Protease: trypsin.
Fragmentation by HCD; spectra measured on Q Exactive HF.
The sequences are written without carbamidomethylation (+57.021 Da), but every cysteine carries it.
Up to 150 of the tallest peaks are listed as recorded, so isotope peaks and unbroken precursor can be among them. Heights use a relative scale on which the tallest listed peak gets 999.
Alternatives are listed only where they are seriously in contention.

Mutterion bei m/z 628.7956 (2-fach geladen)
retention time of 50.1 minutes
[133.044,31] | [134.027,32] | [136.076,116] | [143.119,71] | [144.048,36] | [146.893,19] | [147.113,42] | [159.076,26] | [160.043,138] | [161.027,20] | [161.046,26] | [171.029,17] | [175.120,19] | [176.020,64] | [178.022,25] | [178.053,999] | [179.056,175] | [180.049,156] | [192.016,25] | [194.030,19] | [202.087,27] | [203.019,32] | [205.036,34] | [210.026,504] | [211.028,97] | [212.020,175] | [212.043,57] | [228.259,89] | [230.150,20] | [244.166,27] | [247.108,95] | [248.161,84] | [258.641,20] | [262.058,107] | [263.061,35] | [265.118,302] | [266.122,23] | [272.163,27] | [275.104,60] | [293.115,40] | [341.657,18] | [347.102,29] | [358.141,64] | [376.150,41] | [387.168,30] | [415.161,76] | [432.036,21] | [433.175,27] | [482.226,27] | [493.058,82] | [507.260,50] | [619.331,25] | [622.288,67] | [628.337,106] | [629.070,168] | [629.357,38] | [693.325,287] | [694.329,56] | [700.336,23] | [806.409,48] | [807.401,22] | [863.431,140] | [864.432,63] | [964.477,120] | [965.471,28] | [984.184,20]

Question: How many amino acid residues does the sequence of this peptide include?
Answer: Its length is 11 residues.

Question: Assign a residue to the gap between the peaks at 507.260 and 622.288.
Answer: Subtraction gives 115.028, which matches the residue mass of aspartate (D) (115.027).

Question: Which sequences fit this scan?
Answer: EYTGIADCVTK (confidence 99%)

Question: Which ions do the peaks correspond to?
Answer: 133.044 Imm-C(cam); 136.076 Imm-Y; 147.113 y1; 230.150 y2-H2O; 248.161 y2; 265.118 a2; 266.122 a2 13C; 272.163 TGI internal; 275.104 b2-H2O; 293.115 b2; 347.102 ADC internal; 376.150 b3-H2O; 433.175 b4-H2O; 507.260 y4; 622.288 y5; 693.325 y6; 694.329 y6 13C; 806.409 y7; 863.431 y8; 864.432 y8 13C; 964.477 y9